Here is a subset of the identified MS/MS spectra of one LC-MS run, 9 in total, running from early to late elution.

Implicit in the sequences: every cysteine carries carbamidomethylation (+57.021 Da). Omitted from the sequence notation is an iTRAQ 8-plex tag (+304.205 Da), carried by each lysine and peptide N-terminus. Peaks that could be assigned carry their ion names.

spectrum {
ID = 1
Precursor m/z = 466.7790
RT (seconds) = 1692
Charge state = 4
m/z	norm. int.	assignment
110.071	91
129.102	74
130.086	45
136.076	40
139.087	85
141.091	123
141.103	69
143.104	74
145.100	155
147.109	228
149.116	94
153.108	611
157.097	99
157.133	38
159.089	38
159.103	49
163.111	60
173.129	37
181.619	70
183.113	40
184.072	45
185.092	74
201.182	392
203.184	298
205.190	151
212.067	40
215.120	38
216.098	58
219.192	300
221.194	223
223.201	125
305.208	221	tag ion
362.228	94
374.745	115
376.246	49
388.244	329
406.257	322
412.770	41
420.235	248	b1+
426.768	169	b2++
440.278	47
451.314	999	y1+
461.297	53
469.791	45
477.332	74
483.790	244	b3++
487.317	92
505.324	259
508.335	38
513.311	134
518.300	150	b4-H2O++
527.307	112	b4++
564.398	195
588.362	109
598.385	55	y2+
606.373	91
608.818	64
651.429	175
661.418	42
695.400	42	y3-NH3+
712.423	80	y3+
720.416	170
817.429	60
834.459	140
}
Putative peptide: DKNSVNFK
Reliability: secure, 99%
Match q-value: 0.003
Species: Capra hircus
Measured neutral mass: 1863.087 Da
Residues whose order the peaks leave open: none

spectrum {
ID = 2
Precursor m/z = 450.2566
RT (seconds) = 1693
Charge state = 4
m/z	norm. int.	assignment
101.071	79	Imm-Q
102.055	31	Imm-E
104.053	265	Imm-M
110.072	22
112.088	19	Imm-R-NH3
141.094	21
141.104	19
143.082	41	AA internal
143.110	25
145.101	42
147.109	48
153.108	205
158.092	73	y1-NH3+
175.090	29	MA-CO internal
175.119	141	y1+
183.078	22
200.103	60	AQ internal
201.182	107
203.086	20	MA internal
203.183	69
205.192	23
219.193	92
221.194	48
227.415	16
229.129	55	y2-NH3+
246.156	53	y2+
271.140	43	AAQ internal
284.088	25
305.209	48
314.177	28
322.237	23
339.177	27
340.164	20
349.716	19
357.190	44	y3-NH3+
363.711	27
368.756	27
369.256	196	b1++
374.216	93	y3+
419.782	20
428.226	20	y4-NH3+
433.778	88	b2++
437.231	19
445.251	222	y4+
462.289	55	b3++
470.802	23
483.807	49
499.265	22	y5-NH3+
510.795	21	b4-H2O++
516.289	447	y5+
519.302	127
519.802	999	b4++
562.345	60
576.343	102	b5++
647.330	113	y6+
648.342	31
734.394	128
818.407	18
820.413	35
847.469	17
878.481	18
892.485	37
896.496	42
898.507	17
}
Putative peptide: KEGDLMAAQAR
Reliability: secure, 99%
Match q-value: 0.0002
Measured neutral mass: 1796.997 Da
Residues whose order the peaks leave open: none

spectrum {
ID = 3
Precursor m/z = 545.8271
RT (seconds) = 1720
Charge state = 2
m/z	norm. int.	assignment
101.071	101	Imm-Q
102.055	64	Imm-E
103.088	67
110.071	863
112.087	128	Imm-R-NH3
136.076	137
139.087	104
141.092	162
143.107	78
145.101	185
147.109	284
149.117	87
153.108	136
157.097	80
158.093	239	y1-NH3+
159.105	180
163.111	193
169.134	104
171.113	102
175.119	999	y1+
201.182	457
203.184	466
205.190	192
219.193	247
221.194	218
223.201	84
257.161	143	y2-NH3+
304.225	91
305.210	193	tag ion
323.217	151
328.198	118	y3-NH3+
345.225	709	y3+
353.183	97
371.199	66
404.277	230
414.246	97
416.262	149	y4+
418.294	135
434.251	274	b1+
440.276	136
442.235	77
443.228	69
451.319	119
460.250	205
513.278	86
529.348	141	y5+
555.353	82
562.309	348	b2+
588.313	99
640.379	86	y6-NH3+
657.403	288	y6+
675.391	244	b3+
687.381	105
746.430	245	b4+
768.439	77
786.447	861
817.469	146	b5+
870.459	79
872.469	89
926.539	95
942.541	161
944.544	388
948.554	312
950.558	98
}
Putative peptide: EQLAAVR
Reliability: secure, 99%
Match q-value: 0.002
Measured neutral mass: 1089.640 Da
Residues whose order the peaks leave open: none

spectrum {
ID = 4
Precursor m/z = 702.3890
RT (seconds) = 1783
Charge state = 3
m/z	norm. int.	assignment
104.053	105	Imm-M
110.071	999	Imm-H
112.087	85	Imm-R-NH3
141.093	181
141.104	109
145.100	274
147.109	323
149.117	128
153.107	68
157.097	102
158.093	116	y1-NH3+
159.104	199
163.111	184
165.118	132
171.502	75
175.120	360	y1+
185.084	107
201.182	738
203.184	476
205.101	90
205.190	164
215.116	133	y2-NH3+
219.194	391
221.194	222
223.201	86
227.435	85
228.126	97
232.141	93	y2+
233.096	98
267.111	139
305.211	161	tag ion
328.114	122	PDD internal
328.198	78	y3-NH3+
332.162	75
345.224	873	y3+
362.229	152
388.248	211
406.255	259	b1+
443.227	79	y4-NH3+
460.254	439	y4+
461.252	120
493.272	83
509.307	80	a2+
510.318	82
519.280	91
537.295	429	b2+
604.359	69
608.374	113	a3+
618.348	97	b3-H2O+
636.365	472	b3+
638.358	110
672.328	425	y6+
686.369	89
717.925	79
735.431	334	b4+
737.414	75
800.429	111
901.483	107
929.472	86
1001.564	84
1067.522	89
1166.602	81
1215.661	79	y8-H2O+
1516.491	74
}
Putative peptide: TMVVHEKPDDLGR
Reliability: secure, 99%
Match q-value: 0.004
Measured neutral mass: 2104.145 Da
Residues whose order the peaks leave open: H5-K7, P8-D9

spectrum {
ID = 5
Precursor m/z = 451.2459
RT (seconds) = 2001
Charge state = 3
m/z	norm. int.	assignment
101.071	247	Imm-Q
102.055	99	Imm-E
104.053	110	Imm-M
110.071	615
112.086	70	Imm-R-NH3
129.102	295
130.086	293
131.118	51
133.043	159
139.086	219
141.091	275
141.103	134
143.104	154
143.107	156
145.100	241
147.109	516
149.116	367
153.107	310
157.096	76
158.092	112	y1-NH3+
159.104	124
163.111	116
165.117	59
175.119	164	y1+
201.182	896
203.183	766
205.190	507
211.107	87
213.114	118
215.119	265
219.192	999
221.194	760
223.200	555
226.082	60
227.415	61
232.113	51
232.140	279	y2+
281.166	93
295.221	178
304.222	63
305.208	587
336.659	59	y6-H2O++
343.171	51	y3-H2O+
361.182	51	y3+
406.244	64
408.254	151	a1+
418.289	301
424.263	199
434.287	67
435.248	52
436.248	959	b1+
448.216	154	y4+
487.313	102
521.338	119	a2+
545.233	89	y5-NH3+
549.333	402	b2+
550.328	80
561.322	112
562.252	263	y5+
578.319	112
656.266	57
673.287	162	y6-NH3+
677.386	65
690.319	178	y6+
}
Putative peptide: MLLQNSEGR
Reliability: secure, 99%
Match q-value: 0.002
Species: Capra hircus
Measured neutral mass: 1350.716 Da
Residues whose order the peaks leave open: none

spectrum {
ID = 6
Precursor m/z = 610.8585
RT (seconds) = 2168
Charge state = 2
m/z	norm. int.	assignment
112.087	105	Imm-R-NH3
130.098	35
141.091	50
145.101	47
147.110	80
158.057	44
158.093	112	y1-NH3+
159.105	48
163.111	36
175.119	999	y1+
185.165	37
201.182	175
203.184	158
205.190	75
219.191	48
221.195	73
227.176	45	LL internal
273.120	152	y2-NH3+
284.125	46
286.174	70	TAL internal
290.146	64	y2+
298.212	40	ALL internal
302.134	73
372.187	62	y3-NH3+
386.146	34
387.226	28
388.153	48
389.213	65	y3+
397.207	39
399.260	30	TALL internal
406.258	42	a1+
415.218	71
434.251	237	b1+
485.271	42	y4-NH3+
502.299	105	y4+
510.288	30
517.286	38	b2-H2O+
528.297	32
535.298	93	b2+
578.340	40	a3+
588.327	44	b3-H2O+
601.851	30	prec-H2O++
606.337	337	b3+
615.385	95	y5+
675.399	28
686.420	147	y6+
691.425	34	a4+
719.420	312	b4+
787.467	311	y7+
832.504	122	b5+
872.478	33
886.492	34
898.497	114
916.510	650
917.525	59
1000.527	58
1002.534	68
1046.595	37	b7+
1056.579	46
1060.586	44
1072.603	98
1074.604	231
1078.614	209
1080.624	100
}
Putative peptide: ETALLVDR
Reliability: secure, 99%
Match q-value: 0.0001
Measured neutral mass: 1219.702 Da
Residues whose order the peaks leave open: none

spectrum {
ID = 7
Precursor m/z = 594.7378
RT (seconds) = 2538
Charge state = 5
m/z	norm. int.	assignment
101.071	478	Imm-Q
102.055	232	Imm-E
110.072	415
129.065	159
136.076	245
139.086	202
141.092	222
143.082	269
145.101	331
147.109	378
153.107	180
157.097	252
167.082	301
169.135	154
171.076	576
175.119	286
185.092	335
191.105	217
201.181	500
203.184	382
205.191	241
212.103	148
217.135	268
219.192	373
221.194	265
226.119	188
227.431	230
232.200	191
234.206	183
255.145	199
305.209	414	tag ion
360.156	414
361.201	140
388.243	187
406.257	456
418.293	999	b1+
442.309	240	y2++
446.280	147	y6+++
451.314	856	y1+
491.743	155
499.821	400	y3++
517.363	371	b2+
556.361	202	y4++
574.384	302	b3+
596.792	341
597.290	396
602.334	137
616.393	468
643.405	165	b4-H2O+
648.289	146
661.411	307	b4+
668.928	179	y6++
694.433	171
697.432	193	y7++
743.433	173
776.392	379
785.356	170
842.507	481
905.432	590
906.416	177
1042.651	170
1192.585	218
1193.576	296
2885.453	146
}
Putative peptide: IVGSPFDPTTEQGPQIDKK
Reliability: secure, 99%
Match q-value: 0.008
Measured neutral mass: 2968.653 Da
Residues whose order the peaks leave open: P5-Q12, P14-Q15

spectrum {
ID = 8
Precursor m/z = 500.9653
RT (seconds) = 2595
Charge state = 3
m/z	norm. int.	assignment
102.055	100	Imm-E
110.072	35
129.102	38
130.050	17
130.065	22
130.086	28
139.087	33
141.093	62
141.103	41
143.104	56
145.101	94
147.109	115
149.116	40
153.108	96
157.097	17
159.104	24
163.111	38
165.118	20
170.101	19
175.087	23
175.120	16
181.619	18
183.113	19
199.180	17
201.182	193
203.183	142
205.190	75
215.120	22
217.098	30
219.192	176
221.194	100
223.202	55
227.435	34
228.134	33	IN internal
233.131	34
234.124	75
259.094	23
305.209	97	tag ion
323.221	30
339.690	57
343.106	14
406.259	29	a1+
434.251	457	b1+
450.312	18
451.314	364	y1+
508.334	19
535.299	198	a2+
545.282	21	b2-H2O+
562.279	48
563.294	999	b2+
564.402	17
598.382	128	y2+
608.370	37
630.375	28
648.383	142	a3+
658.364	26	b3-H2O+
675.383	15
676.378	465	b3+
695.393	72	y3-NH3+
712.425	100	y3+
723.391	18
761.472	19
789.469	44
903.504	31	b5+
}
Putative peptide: EELINFK
Reliability: secure, 98%
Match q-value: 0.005
Measured neutral mass: 1499.874 Da
Residues whose order the peaks leave open: none

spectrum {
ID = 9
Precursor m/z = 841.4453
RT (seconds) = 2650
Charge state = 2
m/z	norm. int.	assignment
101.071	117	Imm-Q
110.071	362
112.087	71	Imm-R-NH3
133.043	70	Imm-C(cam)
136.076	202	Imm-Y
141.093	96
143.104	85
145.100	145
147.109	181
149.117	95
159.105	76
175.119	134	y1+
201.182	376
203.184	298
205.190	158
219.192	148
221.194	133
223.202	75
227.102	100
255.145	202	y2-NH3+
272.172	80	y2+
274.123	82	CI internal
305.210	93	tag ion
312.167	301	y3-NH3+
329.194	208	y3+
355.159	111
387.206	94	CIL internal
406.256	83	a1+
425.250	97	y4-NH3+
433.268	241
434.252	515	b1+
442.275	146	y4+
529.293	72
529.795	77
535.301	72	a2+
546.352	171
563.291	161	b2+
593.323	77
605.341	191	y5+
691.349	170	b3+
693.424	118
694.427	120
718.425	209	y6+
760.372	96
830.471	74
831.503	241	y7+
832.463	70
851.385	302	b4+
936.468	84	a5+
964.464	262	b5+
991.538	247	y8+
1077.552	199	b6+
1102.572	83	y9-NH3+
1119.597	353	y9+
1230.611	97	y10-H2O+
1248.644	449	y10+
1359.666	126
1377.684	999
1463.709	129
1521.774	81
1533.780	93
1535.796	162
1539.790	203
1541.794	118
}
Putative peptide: EEQCILYLGPR
Reliability: secure, 99%
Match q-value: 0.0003
Species: Capra hircus
Measured neutral mass: 1680.876 Da
Residues whose order the peaks leave open: none

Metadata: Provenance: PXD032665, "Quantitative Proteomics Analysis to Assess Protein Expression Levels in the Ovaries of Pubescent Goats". Organism: Capra hircus. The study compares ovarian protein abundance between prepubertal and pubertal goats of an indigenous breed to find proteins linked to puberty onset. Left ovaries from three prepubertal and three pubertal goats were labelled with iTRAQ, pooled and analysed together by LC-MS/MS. Recorded for this sample: strain: Anhui white goat; material: ovary; itraq mix: prepubertal and pubertal ovaries. The peptides result from digestion with trypsin. These spectra were measured on Q Exactive HF.